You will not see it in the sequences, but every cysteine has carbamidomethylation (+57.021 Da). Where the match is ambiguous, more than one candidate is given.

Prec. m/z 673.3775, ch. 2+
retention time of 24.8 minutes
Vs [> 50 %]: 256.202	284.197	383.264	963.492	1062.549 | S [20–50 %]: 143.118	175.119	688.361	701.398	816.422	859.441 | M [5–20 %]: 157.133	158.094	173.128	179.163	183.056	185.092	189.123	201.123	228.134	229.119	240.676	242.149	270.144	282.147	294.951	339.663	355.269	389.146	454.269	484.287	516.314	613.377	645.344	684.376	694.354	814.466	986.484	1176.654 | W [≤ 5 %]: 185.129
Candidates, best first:
* (ac)-KLVFQGDEVLR: 90%
* K(ac)LVFQGDEVLR: 10%
The site of the modification is ambiguous.
Modified residues: acetylation on the N-terminus | Intensity explained: 72% | Bonds covered: 6 of 10 | Protein match: GEM-interacting protein (GMIP, Q9P107) | Location: 298-308 | Precursor neutral mass: 1344.740 Da | Stretches of unproven order: K1-L2, G6-D7, E8-L10
Annotated peaks for the leading candidate: 175.119 (y1 +R), 516.314 (y4 +EVL), 688.361 (y6 +GD), 816.422 (y7 +Q), 963.492 (y8 +F), 1062.549 (y9 +V), 284.197 (b2 +(ac)-KL), 383.264 (b3 +V), 158.094 (y1-17), 143.118 (a1), 256.202 (a2), 355.269 (a3), 201.123 (EV-28 internal), 229.119 (EV internal)

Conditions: Sample source (organism): Homo sapiens. Conditions of this sample: run type: fraction series; strain: Jurkat; material: cell lysate; extract: ubiquitinated peptides (COFRADIC enrichment); method: Q Exactive. Protease for the digest: trypsin. Peptides were fragmented with HCD.